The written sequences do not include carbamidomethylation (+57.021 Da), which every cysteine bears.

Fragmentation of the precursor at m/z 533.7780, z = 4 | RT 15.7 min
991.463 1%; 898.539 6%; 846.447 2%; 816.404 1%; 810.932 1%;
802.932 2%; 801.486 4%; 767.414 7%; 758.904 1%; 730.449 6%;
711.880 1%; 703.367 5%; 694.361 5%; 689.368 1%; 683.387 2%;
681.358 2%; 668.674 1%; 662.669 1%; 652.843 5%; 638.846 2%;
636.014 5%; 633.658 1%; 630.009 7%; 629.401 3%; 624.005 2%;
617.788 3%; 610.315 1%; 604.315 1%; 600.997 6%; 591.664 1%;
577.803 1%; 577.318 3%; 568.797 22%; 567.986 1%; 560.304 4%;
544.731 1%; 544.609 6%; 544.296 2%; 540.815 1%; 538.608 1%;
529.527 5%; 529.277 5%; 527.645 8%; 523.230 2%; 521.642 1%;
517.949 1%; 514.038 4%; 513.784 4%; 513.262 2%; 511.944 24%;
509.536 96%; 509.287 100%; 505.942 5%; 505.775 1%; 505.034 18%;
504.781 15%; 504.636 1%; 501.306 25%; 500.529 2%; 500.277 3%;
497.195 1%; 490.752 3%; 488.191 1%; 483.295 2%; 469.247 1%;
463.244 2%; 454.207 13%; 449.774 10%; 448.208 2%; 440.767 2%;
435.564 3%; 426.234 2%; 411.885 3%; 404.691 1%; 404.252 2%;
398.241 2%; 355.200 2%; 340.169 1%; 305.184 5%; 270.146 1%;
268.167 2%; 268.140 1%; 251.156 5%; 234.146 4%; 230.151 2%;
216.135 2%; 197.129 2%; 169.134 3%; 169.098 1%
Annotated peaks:
234.15 y2
305.18 y3
404.25 y4
501.31 y5
251.16 y5^2
629.40 y6
730.45 y7
801.49 y8
898.54 y9
449.77 y9^2
504.64 y14^3
560.30 y15^3
268.14 b2
454.21 b4
497.20 b8^2
617.79 b10^2
816.40 b14^2
544.61 b14^3
633.66 b17^3
662.67 b18^3
216.14 y2-18
483.30 y5-18
440.77 y9-18^2
523.23 b5-98
340.17 b6-98^2
404.69 b7-98^2
448.21 b8-98^2
488.19 b8-18^2
544.73 b9-18^2
568.80 b10-98^2
652.84 b12-98^2
703.37 b13-98^2
767.41 b14-98^2
509.29 precursor-98^4
529.28 precursor-18^4
529.53 precursor-17^4
169.10 internal PA
169.13 internal PV-28
197.13 internal PV
230.15 internal TK
268.17 internal PVA
270.15 internal PAT
355.20 internal PVAS
398.24 internal KPAT
509.54 precursor-98^4 isotope
Best hit: [-17.0265]-QRADS[+79.9663]RESLKPATKPVASK (confident, 98%)
Modifications: cyclisation to pyroglutamate on the N-terminus and phosphorylation on S5; Precursor error: +2.0 ppm; Protein: Microtubule-associated protein 1B (Map1b, P14873); Measured neutral mass: 2131.083 Da

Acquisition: The sample under study is from Mus musculus. The digestion used trypsin. Fragmentation was carried out by HCD, with Orbitrap Fusion Lumos as the instrument.